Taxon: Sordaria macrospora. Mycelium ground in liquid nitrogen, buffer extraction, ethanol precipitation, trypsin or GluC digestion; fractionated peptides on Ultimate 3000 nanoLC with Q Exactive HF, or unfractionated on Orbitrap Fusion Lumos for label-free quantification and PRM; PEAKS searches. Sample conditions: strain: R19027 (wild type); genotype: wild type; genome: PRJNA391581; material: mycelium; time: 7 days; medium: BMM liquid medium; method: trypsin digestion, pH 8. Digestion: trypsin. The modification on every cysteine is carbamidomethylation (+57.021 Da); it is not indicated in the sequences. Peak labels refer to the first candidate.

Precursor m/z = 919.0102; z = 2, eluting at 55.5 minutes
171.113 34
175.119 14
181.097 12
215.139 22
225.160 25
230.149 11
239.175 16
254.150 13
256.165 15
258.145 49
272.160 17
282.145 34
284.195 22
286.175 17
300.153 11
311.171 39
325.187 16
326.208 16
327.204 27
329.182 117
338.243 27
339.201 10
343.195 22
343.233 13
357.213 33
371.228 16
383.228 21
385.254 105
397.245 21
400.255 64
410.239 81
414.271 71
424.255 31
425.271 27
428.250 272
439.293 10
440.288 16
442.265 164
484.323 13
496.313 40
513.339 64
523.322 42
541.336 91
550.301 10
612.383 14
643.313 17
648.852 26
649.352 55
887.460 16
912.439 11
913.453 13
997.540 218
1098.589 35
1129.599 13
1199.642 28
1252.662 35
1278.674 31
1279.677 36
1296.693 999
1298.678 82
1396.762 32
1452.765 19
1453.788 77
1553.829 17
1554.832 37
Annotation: 171.113 b2; 175.119 y1; 215.139 int. IT; 254.150 int. GVP; 258.145 int. TGV; 272.160 int. ITG; 282.145 int. PTT-18; 284.195 b3; 286.175 int. AIT; 300.153 int. PTT; 325.187 int. GAVP; 343.195 int. AITG; 371.228 int. ITGV; 385.254 y3; 414.271 a5; 424.255 b5-18; 442.265 b5; 484.323 y4; 513.339 a6; 523.322 b6-18; 541.336 b6; 612.383 y6; 648.852 y13^2+; 997.540 y10; 1098.589 y11; 1199.642 y12; 1278.674 y13-18; 1279.677 y13-17; 1296.693 y13; 1452.765 b16; 1553.829 y16
Top candidate: VAITGVPTTPSSNGAVPLR [99%]
PTMs: none
Monoisotopic mass: 1836.0105 Da
Mass error: -2.5 ppm
Bond coverage: 11 of 18
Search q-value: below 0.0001
Protein: tyrosinase (SMACR_01459, A0A8S8ZTB1)
Protein positions: 80-98
Protein's organism: Sordaria macrospora
Neutral mass: 1836.006 Da
Order taken from the database: V1-A2, T4-G5, P10-N13, G14-A15, P17-L18